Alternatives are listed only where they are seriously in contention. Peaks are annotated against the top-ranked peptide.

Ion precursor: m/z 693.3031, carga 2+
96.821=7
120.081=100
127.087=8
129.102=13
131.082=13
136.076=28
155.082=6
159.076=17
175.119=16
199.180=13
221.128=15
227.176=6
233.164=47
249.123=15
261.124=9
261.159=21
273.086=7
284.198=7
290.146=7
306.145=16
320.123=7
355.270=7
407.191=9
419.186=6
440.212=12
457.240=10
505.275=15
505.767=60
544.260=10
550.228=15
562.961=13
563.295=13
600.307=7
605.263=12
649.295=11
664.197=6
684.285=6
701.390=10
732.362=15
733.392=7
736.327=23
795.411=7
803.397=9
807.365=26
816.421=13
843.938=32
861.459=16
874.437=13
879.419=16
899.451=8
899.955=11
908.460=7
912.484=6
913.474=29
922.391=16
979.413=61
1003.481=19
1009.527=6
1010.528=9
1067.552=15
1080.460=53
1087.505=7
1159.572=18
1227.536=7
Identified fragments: 175.119: y1; 290.146: y2; 419.186: y3; 550.228: y4; 649.295: y5; 736.327: y6; 807.365: y7; 922.391: y8; 979.413: y9; 1080.460: y10; 1227.536: y11; 159.076: b2; 306.145: b3; 407.191: b4; 605.263: y11-H2O++; 131.082: a2; 120.081: imm(F)
Top hit: SAFTGDASVMEDR
Probability: 99%
Theoretical neutral mass: 1384.5929 Da
Precursor error: -0.9 ppm
Cleavages seen: 11 of 12
Neutral mass: 1384.592 Da
Termini: one end was not made by the enzyme

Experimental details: Recorded for this sample: organism: Synechococcus; treatment: cyanophage infection. The digest was prepared with trypsin. Setup: Q Exactive, HCD.